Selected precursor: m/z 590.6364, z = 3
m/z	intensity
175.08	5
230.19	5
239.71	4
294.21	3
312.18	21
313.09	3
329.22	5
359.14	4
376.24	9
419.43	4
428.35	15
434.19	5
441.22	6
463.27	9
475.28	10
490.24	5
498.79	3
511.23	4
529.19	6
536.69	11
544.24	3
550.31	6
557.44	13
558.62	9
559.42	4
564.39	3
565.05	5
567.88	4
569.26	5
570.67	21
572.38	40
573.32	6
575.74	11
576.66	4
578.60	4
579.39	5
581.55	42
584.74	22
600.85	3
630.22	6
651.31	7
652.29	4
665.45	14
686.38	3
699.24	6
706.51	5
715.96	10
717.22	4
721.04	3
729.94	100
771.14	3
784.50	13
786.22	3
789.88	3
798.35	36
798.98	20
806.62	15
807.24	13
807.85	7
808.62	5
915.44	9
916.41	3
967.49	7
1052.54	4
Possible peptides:
#1 (tmt)-ETILNDREEEHR [0.99]
Modifications: a TMT 6/10/11-plex tag on the N-terminus; Calculated mass: 1768.8907 Da; Precursor error: -1.9 ppm; Matched intensity: 41%; Cleavages seen: 8 of 11; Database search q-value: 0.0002
Peak labels: 175.08 is y1, 294.21 is y2-H2O, 312.18 is y2, 359.14 is b1, 428.35 is y6++, 441.22 is y3, 536.69 is b7++, 584.74 is precursor-H2O+++, 600.85 is b8++, 665.45 is b9++, 686.38 is b4, 699.24 is y5, 706.51 is y11++, 729.94 is b10++, 798.35 is b11++, 915.44 is b6, 916.41 is b6 isotope

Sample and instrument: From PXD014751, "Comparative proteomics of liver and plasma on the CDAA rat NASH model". The sample derives from Rattus norvegicus. The sample: strain: Han Wistar (RjHan:WI); time: 12 weeks on diet; diet: CDAA and CSAA animals mixed in one TMT plex. Protease: trypsin. Spectra were acquired by CID fragmentation; the instrument was Orbitrap Fusion Lumos. Expect fragment mass errors of up to 0.5 m/z.